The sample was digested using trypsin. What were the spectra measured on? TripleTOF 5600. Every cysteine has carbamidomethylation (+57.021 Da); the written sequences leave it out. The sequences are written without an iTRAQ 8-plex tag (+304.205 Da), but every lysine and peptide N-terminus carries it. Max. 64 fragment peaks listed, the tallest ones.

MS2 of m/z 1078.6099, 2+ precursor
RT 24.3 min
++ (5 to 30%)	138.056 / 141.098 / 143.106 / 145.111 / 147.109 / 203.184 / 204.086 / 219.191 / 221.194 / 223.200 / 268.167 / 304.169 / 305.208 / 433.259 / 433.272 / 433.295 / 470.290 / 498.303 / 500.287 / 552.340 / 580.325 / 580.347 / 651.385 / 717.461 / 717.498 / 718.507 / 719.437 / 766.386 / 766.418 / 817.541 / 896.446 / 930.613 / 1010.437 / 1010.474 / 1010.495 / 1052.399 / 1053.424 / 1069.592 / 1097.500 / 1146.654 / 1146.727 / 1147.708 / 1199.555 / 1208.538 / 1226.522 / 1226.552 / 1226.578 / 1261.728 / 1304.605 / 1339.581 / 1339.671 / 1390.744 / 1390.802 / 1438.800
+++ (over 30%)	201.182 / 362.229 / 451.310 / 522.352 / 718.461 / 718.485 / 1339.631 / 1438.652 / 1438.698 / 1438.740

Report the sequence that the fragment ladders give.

The neutral mass of the precursor (m/z 1078.6099, 2+) is 2155.205 Da.

y series from the C-terminal end, starting value H2O + H+ (19.018):
y1 451.310: +432.292 = K(+304.21)
y2 522.352: +71.042 = A
y4 718.485: +196.133 = a gap, perhaps P + V
y5 817.541: +99.056 = V
y6 930.613: +113.072 = L/I
y 1261.728: +331.115 = residues not identified by this step
MH+ exceeds the last y ion by 894.48, corresponding to residues not identified by this step

b ladder, starting at 1.007 for a proton, read from the N-terminus:
b1 362.229: +361.222 = G with the terminal +304.21
b2 433.272: +71.043 = A
b3 580.347: +147.075 = F
b4 651.385: +71.038 = A
b5 766.418: +115.033 = D
b7 1010.474: +244.056 = a gap, perhaps D + E
b8 1097.500: +87.026 = S
b9 1226.552: +129.052 = E
b10 1339.631: +113.079 = L/I
b11 1438.698: +99.067 = V

The complement of y 1261.728 lies 129.07 from b 766.418: E
The complement of y 1261.728 lies 114.98 from b 1010.474: D

Sequence with mass gaps: GAFADEDSELV<gap 196.133>AK. L stands for leucine or isoleucine, which have the same mass.

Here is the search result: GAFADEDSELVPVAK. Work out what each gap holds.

PV accounts for the 196.133 gap (calc. 196.121).
Whole peptide: calculated 2155.162 Da, measured 2155.205.

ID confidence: very high, 99%
Fragment annotation:
internal PVA: 268.167
b1: 362.229
b2: 433.272
y1: 451.310
y2: 522.352
a3: 552.340
b3: 580.347
b4: 651.385
y4: 718.485
b5: 766.418
y5: 817.541
y6: 930.613
b7: 1010.474
prec-H2O^2+: 1069.592
b8: 1097.500
b9-H2O: 1208.538
b9: 1226.552
y9: 1261.728
b10: 1339.631
b11: 1438.698